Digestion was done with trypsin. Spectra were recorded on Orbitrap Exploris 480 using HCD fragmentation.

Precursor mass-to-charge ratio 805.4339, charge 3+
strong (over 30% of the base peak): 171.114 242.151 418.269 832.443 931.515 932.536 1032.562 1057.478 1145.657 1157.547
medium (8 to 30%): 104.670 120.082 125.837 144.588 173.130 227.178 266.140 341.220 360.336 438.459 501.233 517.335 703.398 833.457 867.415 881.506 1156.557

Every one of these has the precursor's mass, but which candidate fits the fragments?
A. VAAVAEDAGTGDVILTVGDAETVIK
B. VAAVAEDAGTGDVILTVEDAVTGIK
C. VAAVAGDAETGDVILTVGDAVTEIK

VAAVAEDAGTGDVILTVEDAVTGIK, candidate B. Matched b and y ions stand at 9 for A, 12 for B and 9 for C.

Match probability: 99%
Peak assignments:
y8+ 832.443
y10+ 1032.562
y9+ 931.515
b12+ 1057.478
b3+ 242.151
y11+ 1145.657
y4+ 418.269
b2+ 171.114
b13+ 1156.557
y7+ 703.398
b10-H2O+ 867.415
b4+ 341.220
internal-IL 227.178
y5+ 517.335